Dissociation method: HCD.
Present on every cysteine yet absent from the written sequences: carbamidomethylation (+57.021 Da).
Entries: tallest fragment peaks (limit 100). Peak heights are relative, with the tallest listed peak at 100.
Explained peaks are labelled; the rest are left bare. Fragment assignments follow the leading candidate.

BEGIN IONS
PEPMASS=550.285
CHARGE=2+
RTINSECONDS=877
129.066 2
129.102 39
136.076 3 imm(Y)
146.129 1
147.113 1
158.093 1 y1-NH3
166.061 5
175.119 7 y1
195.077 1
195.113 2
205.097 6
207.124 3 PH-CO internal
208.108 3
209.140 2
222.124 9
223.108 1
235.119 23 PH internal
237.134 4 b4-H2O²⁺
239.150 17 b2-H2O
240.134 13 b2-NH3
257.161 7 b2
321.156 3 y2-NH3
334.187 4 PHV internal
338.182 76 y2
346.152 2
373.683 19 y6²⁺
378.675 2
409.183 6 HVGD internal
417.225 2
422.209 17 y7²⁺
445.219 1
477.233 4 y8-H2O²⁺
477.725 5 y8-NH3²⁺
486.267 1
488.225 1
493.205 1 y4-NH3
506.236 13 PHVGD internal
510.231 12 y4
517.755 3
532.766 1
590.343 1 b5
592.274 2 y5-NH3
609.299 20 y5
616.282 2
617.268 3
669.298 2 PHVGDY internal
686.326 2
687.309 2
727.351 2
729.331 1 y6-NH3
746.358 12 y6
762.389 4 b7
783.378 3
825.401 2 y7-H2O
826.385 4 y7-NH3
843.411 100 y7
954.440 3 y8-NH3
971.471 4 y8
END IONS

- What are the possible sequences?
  {"KQPHVGDYR": "99%"}

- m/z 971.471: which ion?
  The annotation at m/z 971.471 is y8, which stands for the last 8 residues (QPHVGDYR), charge 1+.

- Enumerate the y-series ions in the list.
  y1, y2, y4, y5, y6, y7 and y8.